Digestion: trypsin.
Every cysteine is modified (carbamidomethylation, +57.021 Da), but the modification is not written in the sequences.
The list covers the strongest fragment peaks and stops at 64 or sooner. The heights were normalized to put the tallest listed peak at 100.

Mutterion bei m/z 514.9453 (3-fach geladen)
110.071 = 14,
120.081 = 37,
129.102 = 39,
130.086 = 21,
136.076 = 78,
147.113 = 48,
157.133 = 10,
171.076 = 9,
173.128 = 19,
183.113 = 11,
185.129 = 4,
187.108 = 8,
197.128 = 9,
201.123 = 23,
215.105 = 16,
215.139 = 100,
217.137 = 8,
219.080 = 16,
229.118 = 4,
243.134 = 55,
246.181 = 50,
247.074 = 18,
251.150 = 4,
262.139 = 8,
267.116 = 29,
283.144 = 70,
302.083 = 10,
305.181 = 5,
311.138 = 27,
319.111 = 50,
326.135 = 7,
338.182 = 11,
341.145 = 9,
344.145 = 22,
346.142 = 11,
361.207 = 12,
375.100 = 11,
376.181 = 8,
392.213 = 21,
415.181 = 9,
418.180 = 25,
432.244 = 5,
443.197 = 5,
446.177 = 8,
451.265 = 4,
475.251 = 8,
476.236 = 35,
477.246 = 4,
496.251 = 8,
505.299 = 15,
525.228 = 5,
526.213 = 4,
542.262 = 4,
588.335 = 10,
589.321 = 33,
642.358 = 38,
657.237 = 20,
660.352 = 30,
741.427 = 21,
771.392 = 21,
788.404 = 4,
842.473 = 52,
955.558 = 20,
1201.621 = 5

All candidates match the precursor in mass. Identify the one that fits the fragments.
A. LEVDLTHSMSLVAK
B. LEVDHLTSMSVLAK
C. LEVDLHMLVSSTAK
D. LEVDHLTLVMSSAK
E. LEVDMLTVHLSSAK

E
In terms of matched b and y ions, the counts are 3 for A, 3 for B, 3 for C, 5 for D and 10 for E.

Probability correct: 98%
Matched peaks: 110.071 (imm H), 129.102 (y1-H2O), 130.086 (y1-NH3), 147.113 (y1), 201.123 (y2-NH3), 215.139 (a2), 243.134 (b2), 305.181 (y3), 326.135 (internal-EVD-H2O), 338.182 (internal-TVH), 344.145 (internal-EVD), 346.142 (internal-VDM), 392.213 (y4), 451.265 (internal-LTVH), 505.299 (y5), 642.358 (y6), 741.427 (y7), 842.473 (y8), 955.558 (y9), 1201.621 (y11)